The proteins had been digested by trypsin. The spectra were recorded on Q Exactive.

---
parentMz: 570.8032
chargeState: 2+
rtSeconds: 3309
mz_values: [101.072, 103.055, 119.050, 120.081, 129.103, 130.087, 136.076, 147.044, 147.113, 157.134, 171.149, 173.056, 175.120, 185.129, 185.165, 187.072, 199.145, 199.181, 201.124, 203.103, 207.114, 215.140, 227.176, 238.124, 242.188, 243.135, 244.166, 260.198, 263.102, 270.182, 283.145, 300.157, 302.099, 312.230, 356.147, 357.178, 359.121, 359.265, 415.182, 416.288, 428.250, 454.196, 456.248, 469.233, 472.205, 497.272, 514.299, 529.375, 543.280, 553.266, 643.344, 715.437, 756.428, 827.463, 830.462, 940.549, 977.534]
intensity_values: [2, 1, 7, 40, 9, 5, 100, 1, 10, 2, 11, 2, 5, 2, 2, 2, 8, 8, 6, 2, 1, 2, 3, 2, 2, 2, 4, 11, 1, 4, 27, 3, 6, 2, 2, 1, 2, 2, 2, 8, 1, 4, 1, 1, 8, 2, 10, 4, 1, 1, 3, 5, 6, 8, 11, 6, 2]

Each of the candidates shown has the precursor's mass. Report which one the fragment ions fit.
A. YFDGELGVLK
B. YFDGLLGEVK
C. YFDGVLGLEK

Candidate A: YFDGELGVLK. Matched b and y ion counts: 8 for A, 4 for B and 4 for C.

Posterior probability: 99%
Ions assigned:
147.113,y1
260.198,y2
359.265,y3
416.288,y4
529.375,y5
715.437,y7
830.462,y8
977.534,y9
129.103,y1-H2O
130.087,y1-NH3
242.188,y2-H2O
283.145,a2
173.056,internal DG
187.072,internal GE
215.140,internal EL-CO
243.135,internal EL
263.102,internal FD
270.182,internal LGV
300.157,internal GEL
302.099,internal DGE
357.178,internal GELG
415.182,internal DGEL
120.081,immonium F
136.076,immonium Y
Likely interfering peptide: VVLAIEPLER (2+, m/z 569.85): y1 175.120, b2 199.145, b3 312.230, y4 514.299, y5 643.344, y6 756.428, y7 827.463, y8 940.549